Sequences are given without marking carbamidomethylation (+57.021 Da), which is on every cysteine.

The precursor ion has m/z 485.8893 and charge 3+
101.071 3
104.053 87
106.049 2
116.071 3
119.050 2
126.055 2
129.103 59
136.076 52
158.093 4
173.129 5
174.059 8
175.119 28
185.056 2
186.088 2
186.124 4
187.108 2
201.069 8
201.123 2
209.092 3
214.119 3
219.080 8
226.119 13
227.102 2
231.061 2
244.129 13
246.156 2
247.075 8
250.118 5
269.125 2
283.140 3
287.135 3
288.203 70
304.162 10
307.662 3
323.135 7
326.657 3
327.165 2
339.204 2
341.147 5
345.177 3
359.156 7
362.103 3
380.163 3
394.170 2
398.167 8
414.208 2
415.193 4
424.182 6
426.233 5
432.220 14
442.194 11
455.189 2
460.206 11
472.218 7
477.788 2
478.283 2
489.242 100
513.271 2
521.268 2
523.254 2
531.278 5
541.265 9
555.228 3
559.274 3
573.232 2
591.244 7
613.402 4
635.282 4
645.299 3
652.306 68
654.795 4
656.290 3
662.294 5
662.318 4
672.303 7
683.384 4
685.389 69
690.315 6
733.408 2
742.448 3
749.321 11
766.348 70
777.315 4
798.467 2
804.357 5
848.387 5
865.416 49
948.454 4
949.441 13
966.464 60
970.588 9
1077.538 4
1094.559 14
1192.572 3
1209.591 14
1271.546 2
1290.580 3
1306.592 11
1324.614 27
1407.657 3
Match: MDDKTVNYGQER (prob. 99%)
Theoretical neutral mass: 1454.6460 Da; Precursor error: +0.1 ppm; Explained intensity: 67%; Cleavages seen: 11 of 11; Neutral mass: 1454.646 Da
Annotation:
ion	m/z
y4	489.242
immonium M	104.053
y6	766.348
y5	652.306
y8	966.464
immonium Y	136.076
y7	865.416
y1	175.119
y11	1324.614
y10	1209.591
y9	1094.559
y3	432.220
y8-NH3	949.441
int(DK)	244.129
y6-NH3	749.321
int(DDKT)	460.206
y11-H2O	1306.592
y2	304.162
b2	247.075
a2	219.080
y4-NH3	472.218
b5	591.244
b6-H2O	672.303
int(DDK)	359.156
b6	690.315
b7	804.357
y7-NH3	848.387
int(TV-CO)	173.129
y5-NH3	635.282
int(VN-CO)	186.124
y1-NH3	158.093
a6	662.318
y8-H2O	948.454
y3-NH3	415.193
y9-NH3	1077.538
y2-NH3	287.135
y10-NH3	1192.572
immonium Q	101.071
b3	362.103
int(DKT)	345.177
y5^2	326.657
int(VN)	214.119
b5-H2O	573.232
int(DKT-H2O)	327.165
y3-H2O	414.208
int(GQ)	186.088
b7-NH3^2	394.170
int(TV)	201.123
int(DD)	231.061

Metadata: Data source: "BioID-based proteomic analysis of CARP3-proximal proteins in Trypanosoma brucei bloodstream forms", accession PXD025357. Taxon: Trypanosoma brucei. Proteins were subjected to digestion with trypsin. The instrument was Q Exactive. These are deconvoluted peaks, so an ion of higher charge, the precursor included, can appear at its 1+ m/z.